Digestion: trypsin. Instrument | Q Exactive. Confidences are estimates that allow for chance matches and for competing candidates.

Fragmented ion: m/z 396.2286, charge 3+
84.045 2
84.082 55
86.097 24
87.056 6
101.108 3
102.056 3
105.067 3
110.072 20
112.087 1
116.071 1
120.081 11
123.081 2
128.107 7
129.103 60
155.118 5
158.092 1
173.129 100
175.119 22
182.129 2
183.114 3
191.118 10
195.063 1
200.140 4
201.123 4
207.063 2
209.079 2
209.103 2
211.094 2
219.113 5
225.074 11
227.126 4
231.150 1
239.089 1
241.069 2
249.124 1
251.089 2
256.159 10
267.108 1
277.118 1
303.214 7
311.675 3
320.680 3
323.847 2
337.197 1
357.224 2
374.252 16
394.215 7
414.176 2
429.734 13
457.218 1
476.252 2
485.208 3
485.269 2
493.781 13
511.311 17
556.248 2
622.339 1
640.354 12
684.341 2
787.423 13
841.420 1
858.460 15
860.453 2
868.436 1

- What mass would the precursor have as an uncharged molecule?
  Evaluating 3 × (m/z − 1.00728) gives 1185.664 Da.

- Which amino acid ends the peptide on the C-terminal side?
  Arginine (R)

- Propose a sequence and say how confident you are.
  SIKAFEHAKR (prob. 99%)

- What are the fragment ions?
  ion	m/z
a2	173.129
immonium K-NH3	84.082
immonium L/I	86.097
y1	175.119
immonium H	110.072
y4	511.311
y3	374.252
y7	858.460
y7(2+)	429.734
y6	787.423
y8(2+)	493.781
y5	640.354
immonium F	120.081
internal-AF-CO	191.118
y4(2+)	256.159
y6(2+)	394.215
y2	303.214
internal-AF	219.113
b2	201.123
internal-KA	200.140
y5-H2O(2+)	311.675
immonium K	101.108
b2-H2O	183.114
y5(2+)	320.680
immonium E	102.056
internal-HA	209.103
immonium E-H2O	84.045
internal-KAFE	476.252
internal-FEH	414.176
y3-NH3	357.224
y8-NH3(2+)	485.269
y5-H2O	622.339
internal-HAK	337.197
internal-FE-CO	249.124
immonium R-NH3	112.087
y1-NH3	158.092
internal-EH	267.108
internal-FE	277.118

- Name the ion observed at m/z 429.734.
  Assignment for m/z 429.734: y7(2+), i.e. the last 7 residues (AFEHAKR), charge 2+.